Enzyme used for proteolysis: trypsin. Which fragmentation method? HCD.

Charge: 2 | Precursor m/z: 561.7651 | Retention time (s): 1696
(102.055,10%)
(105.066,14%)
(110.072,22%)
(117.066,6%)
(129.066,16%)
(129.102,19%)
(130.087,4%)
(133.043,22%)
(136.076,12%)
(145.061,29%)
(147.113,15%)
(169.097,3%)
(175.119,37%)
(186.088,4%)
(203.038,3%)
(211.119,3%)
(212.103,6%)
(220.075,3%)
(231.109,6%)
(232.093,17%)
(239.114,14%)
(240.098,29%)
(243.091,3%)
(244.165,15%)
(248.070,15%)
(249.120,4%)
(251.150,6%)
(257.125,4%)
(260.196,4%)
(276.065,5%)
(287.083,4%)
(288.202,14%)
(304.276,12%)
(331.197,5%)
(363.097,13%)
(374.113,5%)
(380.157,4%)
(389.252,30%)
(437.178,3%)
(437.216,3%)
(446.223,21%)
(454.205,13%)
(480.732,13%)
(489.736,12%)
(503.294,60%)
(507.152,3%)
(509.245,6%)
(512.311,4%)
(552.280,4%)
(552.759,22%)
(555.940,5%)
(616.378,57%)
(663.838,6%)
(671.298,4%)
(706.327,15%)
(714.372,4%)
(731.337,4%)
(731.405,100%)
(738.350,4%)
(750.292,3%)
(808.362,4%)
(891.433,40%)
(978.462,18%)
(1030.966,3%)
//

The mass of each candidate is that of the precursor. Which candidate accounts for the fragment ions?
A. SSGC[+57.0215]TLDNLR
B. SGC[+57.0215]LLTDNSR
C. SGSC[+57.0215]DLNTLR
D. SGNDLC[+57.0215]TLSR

The answer is C, SGSC[+57.0215]DLNTLR.

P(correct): 0.99
Peak annotations: {"731.405": "y6", "503.294": "y4", "616.378": "y5", "891.433": "y7", "175.119": "y1", "389.252": "y3", "145.061": "b2", "552.759": "precursor-18(2+)", "133.043": "imm(C(cam))", "446.223": "y7(2+)", "978.462": "y8", "232.093": "b3", "248.070": "internal SC[+57.0215]", "288.202": "y2", "480.732": "y8-18(2+)", "363.097": "internal SC[+57.0215]D", "489.736": "y8(2+)", "509.245": "y9-18(2+)", "117.066": "a2", "374.113": "b4-18", "276.065": "internal C[+57.0215]D", "714.372": "y6-17", "437.216": "y7-18(2+)", "507.152": "b5", "220.075": "internal SC[+57.0215]-28"}